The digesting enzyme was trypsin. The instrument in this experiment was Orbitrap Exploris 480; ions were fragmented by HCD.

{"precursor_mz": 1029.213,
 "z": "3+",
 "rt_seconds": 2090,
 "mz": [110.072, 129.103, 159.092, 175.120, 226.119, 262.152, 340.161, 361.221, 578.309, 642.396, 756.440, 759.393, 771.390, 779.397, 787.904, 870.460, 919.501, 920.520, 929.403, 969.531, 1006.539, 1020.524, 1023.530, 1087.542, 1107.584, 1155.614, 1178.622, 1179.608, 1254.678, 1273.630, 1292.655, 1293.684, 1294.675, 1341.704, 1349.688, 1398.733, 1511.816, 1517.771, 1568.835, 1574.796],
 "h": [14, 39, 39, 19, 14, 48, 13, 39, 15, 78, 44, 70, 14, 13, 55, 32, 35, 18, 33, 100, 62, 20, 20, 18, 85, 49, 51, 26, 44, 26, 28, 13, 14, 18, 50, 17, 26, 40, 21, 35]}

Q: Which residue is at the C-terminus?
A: Arginine, i.e. R.

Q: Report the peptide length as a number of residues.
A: Its length is 30 residues.

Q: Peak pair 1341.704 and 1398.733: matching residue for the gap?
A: The interval measures 57.029 and matches glycine (G), residue mass 57.021.

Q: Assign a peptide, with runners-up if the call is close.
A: KVLEEGDVVWVSGLGPAGNATSYNPALVSR
Est. probability: 0.99
Other contenders: -

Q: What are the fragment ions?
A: {"imm. W": 159.09, "y1": 175.12, "internal GPA": 226.12, "y2": 262.15, "internal PAGN": 340.16, "y3": 361.22, "b10 2+": 578.31, "y6": 642.40, "y7": 756.44, "y15 2+": 759.39, "b7": 771.39, "y16-NH3 2+": 779.40, "y16 2+": 787.90, "b8": 870.46, "y8": 919.50, "b9": 969.53, "y9": 1006.54, "parent-NH3 3+": 1023.53, "y10": 1107.58, "b10": 1155.61, "y11": 1178.62, "b11": 1254.68, "y12": 1292.66, "b12": 1341.70, "y13": 1349.69, "b13": 1398.73, "b14": 1511.82, "y15": 1517.77, "b15": 1568.84, "y16": 1574.80}

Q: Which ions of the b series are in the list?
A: b7, b8, b9, b10, b11, b12, b13, b14 and b15.

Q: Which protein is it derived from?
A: Penicillin-binding protein 1A (DVU_0633, Q72EE5, Nitratidesulfovibrio vulgaris), residues 416 to 445.

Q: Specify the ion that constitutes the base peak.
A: Assignment for m/z 969.531: b9, i.e. the first 9 residues (KVLEEGDVV), charge 1+.

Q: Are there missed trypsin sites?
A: 1, C-terminal to K1.